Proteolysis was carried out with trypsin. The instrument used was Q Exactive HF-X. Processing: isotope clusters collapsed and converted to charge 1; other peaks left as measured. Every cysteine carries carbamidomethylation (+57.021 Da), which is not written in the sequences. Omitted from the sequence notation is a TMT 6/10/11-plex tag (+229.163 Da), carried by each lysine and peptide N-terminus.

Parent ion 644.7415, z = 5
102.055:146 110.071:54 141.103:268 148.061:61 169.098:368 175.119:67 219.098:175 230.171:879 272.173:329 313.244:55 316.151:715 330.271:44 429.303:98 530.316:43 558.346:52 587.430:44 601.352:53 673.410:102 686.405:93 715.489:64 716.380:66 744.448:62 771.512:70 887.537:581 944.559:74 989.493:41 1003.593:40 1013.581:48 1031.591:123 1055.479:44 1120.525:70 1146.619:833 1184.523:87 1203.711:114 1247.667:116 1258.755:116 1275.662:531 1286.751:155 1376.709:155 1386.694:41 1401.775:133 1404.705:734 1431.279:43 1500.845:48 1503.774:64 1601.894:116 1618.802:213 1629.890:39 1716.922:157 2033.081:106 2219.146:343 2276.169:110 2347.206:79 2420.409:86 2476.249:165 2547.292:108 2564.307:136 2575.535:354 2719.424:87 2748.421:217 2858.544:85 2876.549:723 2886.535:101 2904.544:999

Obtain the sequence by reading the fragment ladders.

A precursor at m/z 644.7415 with charge 5+ means a neutral mass of 3218.671 Da.

y series | from C-terminus | start H2O + H+ (19.018):
y1 148.061: +129.043 = E
y2 219.098: +71.037 = A
y3 316.151: +97.053 = P
y4 673.410: +357.259 = K(+229.16)
y5 744.448: +71.038 = A
y 1601.894: +857.446 = a gap (residues unknown)
y 1716.922: +115.028 = D
Delta (MH+ - last y): 1502.76 = a gap (residues unknown)

b ions, from the N-terminus, starting at a proton (1.007):
b1 587.430: +586.423 = K(+229.16) with the terminal +229.16
b 715.489: +128.059 = a gap that could be Q, or A + G
b 887.537: +172.048 = a gap that could be D + G
b 944.559: +57.022 = G
b 1031.591: +87.032 = S
b 1146.619: +115.028 = D
b 1275.662: +129.043 = E
b 1404.705: +129.043 = E
b 1503.774: +99.069 = V
b 1618.802: +115.028 = D
b 2033.081: +414.279 = a gap that could be G + K(+229.16)
b 2219.146: +186.065 = a gap that could be W, or A + D, or E + G
b 2276.169: +57.023 = G
b 2347.206: +71.037 = A
b 2476.249: +129.043 = E
b 2547.292: +71.043 = A
b 2904.544: +357.252 = K(+229.16)
Remainder from the last b ion to MH+ minus water: 297.12 = a gap (residues unknown)

From these steps alone: K[128.059][172.048]GSDEEVD[414.279][186.065]GAEAKPAE.

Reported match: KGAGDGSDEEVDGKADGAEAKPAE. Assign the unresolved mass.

128.059 Da is GA, whose residues add up to 128.059.
172.048 Da is GD, whose residues add up to 172.048.
414.279 Da is GK(tmt), whose residues add up to 414.279.
186.065 Da is AD, whose residues add up to 186.064.
Whole peptide: calculated 3218.671 Da, measured 3218.671.

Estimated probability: 99%
Fragment matches: b21 = 2904.544 | cleaved tag = 230.171 | b8 = 1146.619 | b10 = 1404.705 | a21 = 2876.549 | y3 = 316.151 | b5 = 887.537 | b9 = 1275.662 | PA internal = 169.098 | b16 = 2219.146 | PA-CO internal = 141.103 | b12 = 1618.802 | y2 = 219.098 | b19 = 2476.249 | y13 = 1716.922 | a10 = 1376.709 | imm E = 102.055 | b7 = 1031.591 | a9 = 1247.667 | y12 = 1601.894 | b17 = 2276.169 | b20 = 2547.292 | b14 = 2033.081 | y4 = 673.410 | b21-H2O = 2886.535 | KA internal = 429.303 | b18 = 2347.206 | b6 = 944.559 | b11 = 1503.774 | b3 = 715.489 | y5 = 744.448 | y1 = 148.061 | DGKA internal = 601.352 | EAK internal = 558.346 | b7-H2O = 1013.581 | b1 = 587.430 | DGK internal = 530.316 | b10-H2O = 1386.694 | a7 = 1003.593